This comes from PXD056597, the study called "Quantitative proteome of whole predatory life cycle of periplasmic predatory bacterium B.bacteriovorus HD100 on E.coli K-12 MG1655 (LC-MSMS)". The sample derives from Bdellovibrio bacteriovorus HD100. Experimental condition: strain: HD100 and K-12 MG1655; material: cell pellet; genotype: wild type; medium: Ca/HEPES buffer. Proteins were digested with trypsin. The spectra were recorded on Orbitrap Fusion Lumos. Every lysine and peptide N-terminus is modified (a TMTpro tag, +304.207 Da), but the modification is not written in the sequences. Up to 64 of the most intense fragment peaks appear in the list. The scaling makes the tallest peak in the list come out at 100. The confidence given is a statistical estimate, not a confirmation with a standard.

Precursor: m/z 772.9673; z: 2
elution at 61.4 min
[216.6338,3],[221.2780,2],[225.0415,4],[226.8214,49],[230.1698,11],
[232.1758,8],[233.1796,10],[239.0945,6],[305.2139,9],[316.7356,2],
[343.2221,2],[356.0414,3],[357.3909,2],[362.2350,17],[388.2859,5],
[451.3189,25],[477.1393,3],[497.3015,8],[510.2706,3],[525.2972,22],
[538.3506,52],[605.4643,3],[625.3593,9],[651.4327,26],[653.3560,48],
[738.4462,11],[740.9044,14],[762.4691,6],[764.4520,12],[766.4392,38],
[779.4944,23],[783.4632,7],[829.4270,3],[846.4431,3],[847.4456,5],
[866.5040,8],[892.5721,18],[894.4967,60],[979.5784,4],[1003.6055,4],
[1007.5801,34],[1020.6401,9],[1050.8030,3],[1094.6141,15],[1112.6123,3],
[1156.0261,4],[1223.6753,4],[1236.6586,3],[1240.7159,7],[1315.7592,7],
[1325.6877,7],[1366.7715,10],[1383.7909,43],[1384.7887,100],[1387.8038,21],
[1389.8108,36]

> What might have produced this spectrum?
GYQLQISK
Confidence: very high, 99%

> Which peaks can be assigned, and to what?
y1 = 451.3189 | y2 = 538.3506 | y3 = 651.4327 | y4 = 779.4944 | y5 = 892.5721 | y6 = 1020.6401 | b1 = 362.2350 | b2 = 525.2972 | b3 = 653.3560 | b4 = 766.4392 | b5 = 894.4967 | b6 = 1007.5801 | b7 = 1094.6141 | y4-NH3 = 762.4691 | y6-NH3 = 1003.6055 | a2 = 497.3015 | a3 = 625.3593 | a4 = 738.4462 | a5 = 866.5040 | precursor-NH3 2+ = 764.4520 | intact tag = 305.2139

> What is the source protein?
FecR protein domain-containing protein (Bd2405, Q6MKI5), residues 455 to 462.

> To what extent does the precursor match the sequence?
Error -1.2 ppm vs. calculated m/z 772.9682.

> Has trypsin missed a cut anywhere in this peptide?
None.

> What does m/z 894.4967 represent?
m/z 894.4967 is labelled b5, which refers to the first 5 residues (GYQLQ), charge 1+.